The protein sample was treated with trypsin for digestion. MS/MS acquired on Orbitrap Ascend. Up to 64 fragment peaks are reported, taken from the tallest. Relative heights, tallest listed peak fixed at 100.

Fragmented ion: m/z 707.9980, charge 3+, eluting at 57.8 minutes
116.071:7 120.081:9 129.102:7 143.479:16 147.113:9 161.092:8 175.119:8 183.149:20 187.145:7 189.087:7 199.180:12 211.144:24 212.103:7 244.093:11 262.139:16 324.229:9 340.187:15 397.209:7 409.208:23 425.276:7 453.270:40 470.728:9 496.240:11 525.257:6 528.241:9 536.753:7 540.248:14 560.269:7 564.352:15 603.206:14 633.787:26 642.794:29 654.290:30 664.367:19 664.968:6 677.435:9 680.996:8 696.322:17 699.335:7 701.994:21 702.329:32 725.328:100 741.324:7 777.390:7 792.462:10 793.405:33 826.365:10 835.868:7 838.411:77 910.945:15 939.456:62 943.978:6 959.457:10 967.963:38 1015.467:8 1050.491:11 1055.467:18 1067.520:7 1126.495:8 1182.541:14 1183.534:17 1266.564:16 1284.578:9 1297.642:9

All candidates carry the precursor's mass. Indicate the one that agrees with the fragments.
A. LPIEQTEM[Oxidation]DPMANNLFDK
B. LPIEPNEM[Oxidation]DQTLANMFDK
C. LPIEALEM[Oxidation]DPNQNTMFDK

Choose B, LPIEPNEM[Oxidation]DQTLANMFDK. Matched b and y ions: 7 for A, 18 for B and 7 for C.

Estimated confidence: fairly high
Also possible: PLIEPNEM[Oxidation]DQTLANMFDK [very low]
Annotation (top candidate): 120.081 = Imm-F | 129.102 = y1-H2O+ | 147.113 = y1+ | 183.149 = a2+ | 211.144 = b2+ | 212.103 = internal PN | 244.093 = internal NE | 262.139 = y2+ | 324.229 = b3+ | 340.187 = internal PIE | 409.208 = y3+ | 425.276 = a4+ | 453.270 = b4+ | 525.257 = y9-H2O++ | 540.248 = y4+ | 603.206 = internal PNEM[Oxidation]D | 654.290 = y5+ | 664.367 = b6+ | 701.994 = precursor-H2O+++ | 702.329 = precursor-NH3+++ | 725.328 = y6+ | 793.405 = b7+ | 826.365 = y14-H2O++ | 838.411 = y7+ | 939.456 = y8+ | 1050.491 = y9-NH3+ | 1055.467 = b9+ | 1067.520 = y9+ | 1182.541 = y10+ | 1183.534 = b10+ | 1266.564 = b11-H2O+ | 1284.578 = b11+